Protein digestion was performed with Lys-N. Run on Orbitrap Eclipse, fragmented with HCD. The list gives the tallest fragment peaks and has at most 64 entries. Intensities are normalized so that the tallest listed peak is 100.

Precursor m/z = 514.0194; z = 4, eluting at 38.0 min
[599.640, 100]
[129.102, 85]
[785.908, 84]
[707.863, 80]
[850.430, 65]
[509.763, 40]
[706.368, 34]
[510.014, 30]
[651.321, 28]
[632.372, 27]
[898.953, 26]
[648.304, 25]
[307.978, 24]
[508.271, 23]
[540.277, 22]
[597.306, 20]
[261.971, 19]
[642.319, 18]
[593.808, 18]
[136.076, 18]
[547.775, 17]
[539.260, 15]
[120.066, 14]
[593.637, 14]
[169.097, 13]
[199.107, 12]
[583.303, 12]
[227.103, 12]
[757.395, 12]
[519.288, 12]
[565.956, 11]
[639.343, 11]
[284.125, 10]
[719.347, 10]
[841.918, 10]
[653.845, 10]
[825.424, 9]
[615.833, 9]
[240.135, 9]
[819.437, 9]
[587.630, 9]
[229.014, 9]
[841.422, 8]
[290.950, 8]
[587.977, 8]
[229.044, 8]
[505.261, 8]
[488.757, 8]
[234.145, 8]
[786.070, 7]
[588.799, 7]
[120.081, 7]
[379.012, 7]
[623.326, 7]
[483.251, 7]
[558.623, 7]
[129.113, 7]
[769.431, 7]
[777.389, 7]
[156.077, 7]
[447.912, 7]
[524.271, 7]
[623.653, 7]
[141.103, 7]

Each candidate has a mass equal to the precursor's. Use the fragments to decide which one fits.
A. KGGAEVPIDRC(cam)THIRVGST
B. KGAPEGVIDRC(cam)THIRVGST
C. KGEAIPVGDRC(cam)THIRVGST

The answer is B. Looking at matched b and y ions, we get 10 for A, 19 for B and 8 for C.

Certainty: 99%
Labelled peaks: y1 at 120.066; b3-H2O²⁺ at 120.081; R immonium at 129.113; b2-NH3 at 169.097; int PE-CO at 199.107; int PE at 227.103; b3-NH3 at 240.135; int PEG at 284.125; b5 at 483.251; y13³⁺ at 505.261; prec-NH3⁴⁺ at 509.763; prec-NH3⁴⁺ iso1 at 510.014; y5 at 519.288; y14³⁺ at 524.271; b6 at 540.277; y10²⁺ at 593.808; y16³⁺ at 599.640; y17³⁺ at 623.326; y6 at 632.372; b7 at 639.343; y18³⁺ at 642.319; y11²⁺ at 651.321; y12²⁺ at 707.863; y13²⁺ at 757.395; y7 at 769.431; y14-NH3²⁺ at 777.389; y14²⁺ at 785.908; y15-H2O²⁺ at 841.422; y15-NH3²⁺ at 841.918; y15²⁺ at 850.430; y16²⁺ at 898.953